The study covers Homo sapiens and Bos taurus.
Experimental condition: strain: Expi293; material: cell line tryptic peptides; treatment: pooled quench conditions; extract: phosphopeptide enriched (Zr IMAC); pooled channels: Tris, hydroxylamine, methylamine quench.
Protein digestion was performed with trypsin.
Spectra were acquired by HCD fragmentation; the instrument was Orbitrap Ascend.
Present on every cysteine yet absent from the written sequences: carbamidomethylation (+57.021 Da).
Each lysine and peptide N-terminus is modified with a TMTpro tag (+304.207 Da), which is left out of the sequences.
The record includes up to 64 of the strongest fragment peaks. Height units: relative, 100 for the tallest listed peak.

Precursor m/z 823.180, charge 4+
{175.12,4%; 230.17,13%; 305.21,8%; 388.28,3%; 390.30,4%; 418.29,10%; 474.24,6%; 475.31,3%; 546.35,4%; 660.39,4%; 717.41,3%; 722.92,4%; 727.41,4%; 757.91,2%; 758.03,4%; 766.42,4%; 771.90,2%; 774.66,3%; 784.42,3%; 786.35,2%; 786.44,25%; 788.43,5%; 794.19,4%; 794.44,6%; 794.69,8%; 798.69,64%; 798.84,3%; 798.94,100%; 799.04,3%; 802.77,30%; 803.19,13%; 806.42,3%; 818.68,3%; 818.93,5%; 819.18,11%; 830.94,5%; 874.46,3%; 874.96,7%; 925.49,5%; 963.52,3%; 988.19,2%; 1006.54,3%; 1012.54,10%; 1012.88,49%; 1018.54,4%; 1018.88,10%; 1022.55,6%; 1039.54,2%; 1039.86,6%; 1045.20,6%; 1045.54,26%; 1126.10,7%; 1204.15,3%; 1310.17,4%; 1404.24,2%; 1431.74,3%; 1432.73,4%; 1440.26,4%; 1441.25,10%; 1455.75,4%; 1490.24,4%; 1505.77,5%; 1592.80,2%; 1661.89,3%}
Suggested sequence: LGAGGGS[+79.9663]PEKSPSAQELKEQGNR
Assignment confidence: secure
Could also be: n/a
Modifications: phosphorylation on S7 | Formula: C118[13C]21H233N34[15N]6O48P | Monoisotopic mass: 3288.7285 Da | Share of listed intensity explained: 55% | Source protein: E3 ubiquitin-protein ligase CHIP (STUB1, Q9UNE7) | Location: 13-35 | Protein's organism: Homo sapiens | Stretches of unproven order: P8-E9, P12-E19, Q20-N22
Matched peaks: 798.94 p-98(4+) isotope, 798.69 p-98(4+), 802.77 y16(3+), 786.44 b7-98, 819.18 p-17(4+) isotope, 418.29 b1, 305.21 cleaved tag, 1022.55 b16-98(2+), 474.24 y4, 830.94 y12(2+), 818.93 p-17(4+), 660.39 b5, 1018.54 y6-17, 175.12 y1, 546.35 b3, 722.92 b10-98(2+), 727.41 y14(3+), 390.30 a1, 475.31 b2, 818.68 p-18(4+), 874.46 y13(2+), 806.42 b11-18(2+), 717.41 b6, 771.90 b10(2+)